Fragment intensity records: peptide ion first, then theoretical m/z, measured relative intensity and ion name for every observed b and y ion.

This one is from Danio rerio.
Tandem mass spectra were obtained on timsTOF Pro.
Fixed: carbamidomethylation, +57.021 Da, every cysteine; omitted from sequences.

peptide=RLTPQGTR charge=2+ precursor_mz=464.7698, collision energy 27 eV
333.19(34) <y3>
371.24(41) <b3>
461.25(39) <y4>
468.29(30) <b4>
558.30(76) <y5>
596.35(43) <b5>
653.37(100) <b6>
659.35(30) <y6>
754.42(23) <b7>
772.43(44) <y7>

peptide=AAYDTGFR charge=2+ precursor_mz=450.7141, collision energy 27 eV
322.19(11) <y2>
379.21(35) <y3>
421.17(10) <b4>
480.26(100) <y4>
595.28(84) <y5>
758.35(66) <y6>
829.38(13) <y7>

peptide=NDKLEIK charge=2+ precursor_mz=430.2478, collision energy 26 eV
260.20(30) <y2>
358.17(12) <b3>
389.24(51) <y3>
471.26(28) <b4>
502.32(100) <y4>
600.30(38) <b5>
630.42(37) <y5>
713.38(20) <b6>
745.45(19) <y6>

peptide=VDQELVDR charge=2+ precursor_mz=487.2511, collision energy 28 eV
290.15(72) <y2>
389.21(56) <y3>
472.20(42) <b4>
502.30(100) <y4>
631.34(25) <y5>
759.40(9) <y6>
874.43(29) <y7>

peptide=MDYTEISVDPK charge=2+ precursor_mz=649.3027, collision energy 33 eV
244.17(100) <y2>
247.07(41) <b2>
359.19(24) <y3>
410.14(43) <b3>
458.26(25) <y4>
511.19(30) <b4>
545.29(89) <y5>
640.23(29) <b5>
658.38(100) <y6>
753.31(7) <b6>
787.42(98) <y7>
840.34(30) <b7>
888.47(56) <y8>
1051.53(28) <y9>
1054.44(23) <b9>
1166.56(33) <y10>

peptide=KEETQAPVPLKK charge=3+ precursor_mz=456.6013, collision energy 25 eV
243.18(12) <y4^2>
258.14(9) <b2>
275.21(24) <y2>
341.24(16) <y6^2>
344.17(16) <b6^2>
376.76(9) <y7^2>
387.19(26) <b3>
388.29(6) <y3>
392.70(3) <b7^2>
442.23(3) <b8^2>
485.34(100) <y4>
488.24(14) <b4>
584.41(39) <y5>
611.35(8) <b11^2>
616.29(23) <b5>
620.35(9) <y11^2>
681.47(57) <y6>
687.33(44) <b6>
752.50(22) <y7>
784.38(7) <b7>
883.45(5) <b8>
1093.59(3) <b10>

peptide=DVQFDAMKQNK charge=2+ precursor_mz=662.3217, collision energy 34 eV
343.16(81) <b3>
517.31(100) <y4>
648.35(67) <y5>
719.39(18) <y6>
834.41(44) <y7>
981.48(12) <y8>
1109.54(12) <y9>

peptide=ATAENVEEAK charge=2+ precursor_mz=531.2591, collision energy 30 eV
218.15(58) <y2>
347.19(98) <y3>
373.17(100) <b4>
476.24(96) <y4>
575.30(77) <y5>
586.28(52) <b6>
689.35(44) <y6>
715.33(25) <b7>
818.39(52) <y7>
889.43(23) <y8>
915.41(19) <b9>
990.47(44) <y9>

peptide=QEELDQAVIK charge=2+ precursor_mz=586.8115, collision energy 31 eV
258.11(34) <b2>
260.20(21) <y2>
359.27(50) <y3>
387.15(95) <b3>
430.30(44) <y4>
500.24(57) <b4>
558.36(100) <y5>
615.26(49) <b5>
673.39(72) <y6>
786.47(77) <y7>
814.36(10) <b7>
913.43(11) <b8>
915.51(74) <y8>
1044.56(41) <y9>